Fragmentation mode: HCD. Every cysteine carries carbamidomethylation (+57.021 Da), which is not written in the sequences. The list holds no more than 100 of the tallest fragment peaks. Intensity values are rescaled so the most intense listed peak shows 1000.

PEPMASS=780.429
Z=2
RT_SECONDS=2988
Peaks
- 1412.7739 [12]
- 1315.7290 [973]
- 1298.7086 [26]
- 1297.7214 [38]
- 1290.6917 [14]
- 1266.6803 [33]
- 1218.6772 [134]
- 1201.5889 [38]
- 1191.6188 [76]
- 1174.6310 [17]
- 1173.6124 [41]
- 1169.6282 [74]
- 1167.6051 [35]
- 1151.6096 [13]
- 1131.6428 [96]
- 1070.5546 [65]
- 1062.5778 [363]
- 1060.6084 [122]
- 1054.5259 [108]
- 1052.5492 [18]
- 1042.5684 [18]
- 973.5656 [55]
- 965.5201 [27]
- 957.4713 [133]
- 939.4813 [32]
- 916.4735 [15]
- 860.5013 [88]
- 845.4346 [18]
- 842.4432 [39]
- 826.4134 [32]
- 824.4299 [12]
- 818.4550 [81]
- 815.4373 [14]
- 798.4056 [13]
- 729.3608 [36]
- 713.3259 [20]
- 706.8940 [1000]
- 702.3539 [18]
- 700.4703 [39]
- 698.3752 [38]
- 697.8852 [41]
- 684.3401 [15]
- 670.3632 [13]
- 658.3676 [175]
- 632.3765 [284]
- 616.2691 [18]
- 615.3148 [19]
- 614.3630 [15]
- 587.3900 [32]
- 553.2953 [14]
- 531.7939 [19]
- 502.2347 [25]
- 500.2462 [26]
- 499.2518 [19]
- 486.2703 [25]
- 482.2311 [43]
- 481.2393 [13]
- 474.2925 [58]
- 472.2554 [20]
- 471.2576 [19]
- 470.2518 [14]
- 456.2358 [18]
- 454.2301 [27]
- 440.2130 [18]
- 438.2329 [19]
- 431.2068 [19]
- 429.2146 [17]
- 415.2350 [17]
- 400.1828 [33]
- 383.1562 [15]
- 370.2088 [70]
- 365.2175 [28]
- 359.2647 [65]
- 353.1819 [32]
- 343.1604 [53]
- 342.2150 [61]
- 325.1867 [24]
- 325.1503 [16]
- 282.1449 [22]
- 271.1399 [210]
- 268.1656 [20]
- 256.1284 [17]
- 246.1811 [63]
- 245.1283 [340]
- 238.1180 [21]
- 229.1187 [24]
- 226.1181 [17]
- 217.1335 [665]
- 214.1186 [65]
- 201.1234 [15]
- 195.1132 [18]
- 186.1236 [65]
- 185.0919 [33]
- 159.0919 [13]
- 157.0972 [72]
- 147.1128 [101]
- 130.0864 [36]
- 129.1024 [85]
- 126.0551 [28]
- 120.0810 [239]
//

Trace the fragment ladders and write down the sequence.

The precursor ion (m/z 780.429, charge 2+) has a neutral mass of 1558.843 Da.

Series: y; read from: C-terminus; start: water plus a proton (19.018):
y1 147.1128: +128.0950 = K
y2 246.1811: +99.0683 = V
y3 359.2647: +113.0836 = L/I
y4 474.2925: +115.0278 = D
y? 973.5656: +499.2731 = residues left unassigned
y? 1060.6084: +87.0428 = S
y? 1131.6428: +71.0344 = A
y? 1218.6772: +87.0344 = S
y? 1315.7290: +97.0518 = P
y? 1412.7739: +97.0449 = P
From the end of the y ladder to the whole peptide (MH+): 147.08 = F

b-ion ladder, read starting at the N-terminus, from a single proton (1.007):
b2 245.1283: +244.1210 = maybe F + P, or L/I + M; order not shown
b4 429.2146: +184.0863 = maybe P + S; order not shown
b5 500.2462: +71.0316 = A
b? 1201.5889: +701.3427 = residues left unassigned
Remaining mass between the last b ion and MH+ - H2O: 340.25 = residues left unassigned

The steps fix FPPSAS[499.2731 Da]DLVK, where a mass stands for residues that they leave open. I and L are not distinguished.

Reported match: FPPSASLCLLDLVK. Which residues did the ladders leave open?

- LC[Carbamidomethyl]LL: calculated 499.283, observed 499.2731
Its calculated mass is 1558.843 Da, and the precursor gives 1558.843.

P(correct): 0.99
Peaks accounted for: F immonium (120.08), y1-H2O (129.10), y1-NH3 (130.09), y1 (147.11), int. PS-CO (157.10), int. PS (185.09), int. PP (195.11), int. SL (201.12), a2 (217.13), int. LD (229.12), int. PSA-H2O (238.12), b2 (245.13), y2 (246.18), int. PSA (256.13), int. PPS (282.14), int. PSAS (343.16), int. PPSA (353.18), y3 (359.26), b4 (429.21), int. PPSAS (440.21), a5 (472.26), y4 (474.29), b5 (500.25), int. CLLD (502.23), int. PPSASL (553.30), y12^2 (658.37), y13-H2O^2 (697.89), y13-NH3^2 (698.38), y13^2 (706.89), y8 (973.57), y9 (1060.61), y10 (1131.64), b11 (1201.59), y11 (1218.68), y12-H2O (1297.72), y12-NH3 (1298.71), y12 (1315.73), y13 (1412.77)